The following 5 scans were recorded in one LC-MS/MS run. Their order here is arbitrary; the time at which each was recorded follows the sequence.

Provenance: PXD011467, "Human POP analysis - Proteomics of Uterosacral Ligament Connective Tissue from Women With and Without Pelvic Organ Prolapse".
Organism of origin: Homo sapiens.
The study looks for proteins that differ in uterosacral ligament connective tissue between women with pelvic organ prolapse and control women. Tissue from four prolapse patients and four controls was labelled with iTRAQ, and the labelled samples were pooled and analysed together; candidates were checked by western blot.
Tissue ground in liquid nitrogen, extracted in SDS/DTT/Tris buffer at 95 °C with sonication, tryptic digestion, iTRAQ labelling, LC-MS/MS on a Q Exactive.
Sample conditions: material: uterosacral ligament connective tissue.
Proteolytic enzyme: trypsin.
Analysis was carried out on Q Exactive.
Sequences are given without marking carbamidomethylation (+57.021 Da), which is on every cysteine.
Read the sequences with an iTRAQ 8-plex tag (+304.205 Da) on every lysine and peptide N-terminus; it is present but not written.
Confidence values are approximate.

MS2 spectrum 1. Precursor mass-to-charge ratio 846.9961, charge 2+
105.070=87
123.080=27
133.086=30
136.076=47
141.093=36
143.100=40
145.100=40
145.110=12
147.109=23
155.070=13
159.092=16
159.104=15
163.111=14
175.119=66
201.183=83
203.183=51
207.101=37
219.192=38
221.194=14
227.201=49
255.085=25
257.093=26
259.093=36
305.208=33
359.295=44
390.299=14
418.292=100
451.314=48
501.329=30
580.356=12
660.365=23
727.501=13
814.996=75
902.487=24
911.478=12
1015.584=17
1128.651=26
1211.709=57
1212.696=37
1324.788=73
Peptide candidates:
#1 LM(+15.99)LLLEVISGER - 0.99
Fragment matches: 175.119 [y_1] | 305.208 [whole tag] | 390.299 [a_1] | 418.292 [b_1] | 501.329 [b_2-CH4SO] | 660.365 [y_6] | 727.501 [b_4-CH4SO] | 814.996 [prec-CH4SO++] | 902.487 [y_8] | 1015.584 [y_9] | 1128.651 [y_10]
Eluted at 110.4 min

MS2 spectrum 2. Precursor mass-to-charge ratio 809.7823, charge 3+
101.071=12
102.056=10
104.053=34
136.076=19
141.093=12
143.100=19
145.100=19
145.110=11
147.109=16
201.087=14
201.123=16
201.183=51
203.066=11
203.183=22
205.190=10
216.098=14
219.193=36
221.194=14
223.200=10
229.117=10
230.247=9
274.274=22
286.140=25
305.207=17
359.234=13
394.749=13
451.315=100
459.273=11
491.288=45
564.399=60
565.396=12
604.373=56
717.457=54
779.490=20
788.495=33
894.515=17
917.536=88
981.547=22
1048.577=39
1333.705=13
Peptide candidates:
#1 WLLAEMLGDLSDSQLK - 0.99
Fragment matches: 101.071 [immonium Q] | 102.056 [immonium E] | 104.053 [immonium M] | 201.087 [internal AE] | 201.123 [internal LS] | 203.066 [internal SD] | 216.098 [internal SQ] | 229.117 [internal DL] | 286.140 [internal LGD] | 451.315 [y_1] | 491.288 [b_1] | 564.399 [y_2] | 604.373 [b_2] | 717.457 [b_3] | 779.490 [y_4] | 788.495 [b_4] | 894.515 [y_5] | 917.536 [b_5] | 981.547 [y_6] | 1048.577 [b_6] | 1333.705 [b_9]
Eluted at 103.3 min

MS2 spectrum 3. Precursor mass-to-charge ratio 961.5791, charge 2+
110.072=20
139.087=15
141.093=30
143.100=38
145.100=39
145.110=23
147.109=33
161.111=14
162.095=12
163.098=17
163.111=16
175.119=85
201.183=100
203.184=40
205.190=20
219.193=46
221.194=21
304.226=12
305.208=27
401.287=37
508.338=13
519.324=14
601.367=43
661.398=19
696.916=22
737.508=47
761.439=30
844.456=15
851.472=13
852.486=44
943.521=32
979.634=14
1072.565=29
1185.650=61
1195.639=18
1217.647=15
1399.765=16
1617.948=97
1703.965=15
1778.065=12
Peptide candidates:
#1 KLEVNEAELLR - 0.99
Fragment matches: 175.119 [y_1] | 401.287 [y_3] | 601.367 [y_5] | 661.398 [b_6++] | 696.916 [b_7++] | 737.508 [b_1] | 761.439 [b_8++] | 844.456 [y_7] | 943.521 [y_8] | 979.634 [b_3] | 1072.565 [y_9] | 1185.650 [y_10] | 1617.948 [b_9-NH3]
Eluted at 46.0 min

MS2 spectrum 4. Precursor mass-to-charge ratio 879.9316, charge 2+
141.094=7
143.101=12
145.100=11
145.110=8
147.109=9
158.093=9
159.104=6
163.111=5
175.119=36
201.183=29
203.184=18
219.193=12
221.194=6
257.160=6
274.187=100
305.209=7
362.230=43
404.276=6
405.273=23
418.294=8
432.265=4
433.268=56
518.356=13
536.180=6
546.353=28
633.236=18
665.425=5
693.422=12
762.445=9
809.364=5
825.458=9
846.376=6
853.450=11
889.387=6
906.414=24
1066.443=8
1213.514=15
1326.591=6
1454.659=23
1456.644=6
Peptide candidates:
#1 GAIFCPPCYDVR - 0.99
Fragment matches: 158.093 [y_1-NH3] | 175.119 [y_1] | 257.160 [y_2-NH3] | 274.187 [y_2] | 362.230 [b_1] | 405.273 [a_2] | 433.268 [b_2] | 518.356 [a_3] | 536.180 [internal PCYD] | 546.353 [b_3] | 633.236 [internal PPCYD] | 665.425 [a_4] | 693.422 [b_4] | 809.364 [y_6] | 825.458 [a_5] | 853.450 [b_5] | 889.387 [y_7-NH3] | 906.414 [y_7] | 1066.443 [y_8] | 1213.514 [y_9] | 1326.591 [y_10]
Eluted at 50.5 min

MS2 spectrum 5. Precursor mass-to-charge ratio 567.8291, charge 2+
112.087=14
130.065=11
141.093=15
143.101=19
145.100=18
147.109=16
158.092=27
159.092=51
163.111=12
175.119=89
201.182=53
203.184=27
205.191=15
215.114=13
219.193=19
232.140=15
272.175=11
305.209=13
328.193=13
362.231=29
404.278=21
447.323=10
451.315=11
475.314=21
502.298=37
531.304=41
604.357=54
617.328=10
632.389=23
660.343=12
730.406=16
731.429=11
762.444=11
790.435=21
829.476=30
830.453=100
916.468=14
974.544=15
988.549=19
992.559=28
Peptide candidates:
#1 GLEWIGR - 0.95
Fragment matches: 112.087 [immonium R-NH3] | 158.092 [y_1-NH3] | 159.092 [immonium W] | 175.119 [y_1] | 215.114 [y_2-NH3] | 232.140 [y_2] | 305.209 [whole tag] | 328.193 [y_3-NH3] | 362.231 [b_1] | 447.323 [a_2] | 475.314 [b_2] | 531.304 [y_4] | 604.357 [b_3] | 660.343 [y_5] | 762.444 [a_4] | 790.435 [b_4]
Eluted at 44.3 min